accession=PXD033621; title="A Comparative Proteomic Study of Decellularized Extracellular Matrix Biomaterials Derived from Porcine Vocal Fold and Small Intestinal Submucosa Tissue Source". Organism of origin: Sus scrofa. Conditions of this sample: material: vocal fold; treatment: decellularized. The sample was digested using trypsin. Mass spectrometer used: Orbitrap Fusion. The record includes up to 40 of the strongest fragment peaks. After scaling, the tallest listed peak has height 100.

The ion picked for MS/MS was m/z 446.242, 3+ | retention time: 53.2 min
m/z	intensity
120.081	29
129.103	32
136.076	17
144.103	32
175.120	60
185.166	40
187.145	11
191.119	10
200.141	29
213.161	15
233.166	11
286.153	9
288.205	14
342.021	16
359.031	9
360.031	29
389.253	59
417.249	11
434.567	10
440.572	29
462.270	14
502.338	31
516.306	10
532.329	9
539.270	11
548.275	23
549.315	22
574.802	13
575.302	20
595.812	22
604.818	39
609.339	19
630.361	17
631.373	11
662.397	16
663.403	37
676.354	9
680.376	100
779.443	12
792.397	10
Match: LK(cm)YENELTLR
Match probability: 60%
Fragment ions:
imm(Y)	136.076
y1	175.120
y2	288.205
y3	389.253
precursor-NH3+++	440.572
y4	502.338